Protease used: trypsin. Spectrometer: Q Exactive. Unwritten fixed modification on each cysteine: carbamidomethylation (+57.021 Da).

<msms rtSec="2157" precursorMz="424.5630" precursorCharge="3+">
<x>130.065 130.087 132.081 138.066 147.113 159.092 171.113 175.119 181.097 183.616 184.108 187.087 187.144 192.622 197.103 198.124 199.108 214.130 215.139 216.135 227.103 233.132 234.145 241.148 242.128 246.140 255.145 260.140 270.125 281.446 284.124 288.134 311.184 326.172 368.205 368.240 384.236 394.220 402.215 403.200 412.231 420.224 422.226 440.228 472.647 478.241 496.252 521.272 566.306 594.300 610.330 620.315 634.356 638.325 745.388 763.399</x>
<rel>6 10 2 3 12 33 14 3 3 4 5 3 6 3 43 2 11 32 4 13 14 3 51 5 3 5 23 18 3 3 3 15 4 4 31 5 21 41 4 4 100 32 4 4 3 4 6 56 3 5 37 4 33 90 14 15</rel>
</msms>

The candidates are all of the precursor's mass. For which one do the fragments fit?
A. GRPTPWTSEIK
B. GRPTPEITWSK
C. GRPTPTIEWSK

B: GRPTPEITWSK. Matched b and y fragment ions: 6 for A, 11 for B and 9 for C.

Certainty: 99%
Fragment matches: 147.113 y1, 234.145 y2, 420.224 y3, 521.272 y4, 634.356 y5, 763.399 y6, 214.130 b2, 311.184 b3, 412.231 b4, 255.145 b5++, 638.325 b6, 130.087 y1-NH3, 216.135 y2-H2O, 402.215 y3-H2O, 403.200 y3-NH3, 745.388 y6-H2O, 197.103 b2-NH3, 394.220 b4-H2O, 246.140 b5-H2O++, 620.315 b6-H2O, 384.236 a4, 610.330 a6, 171.113 int(PT-CO), 181.097 int(PT-H2O), 187.144 int(IT-CO), 199.108 int(PT), 215.139 int(IT), 227.103 int(PE), 260.140 int(TW-CO), 270.125 int(TW-H2O), 288.134 int(TW), 159.092 Imm-W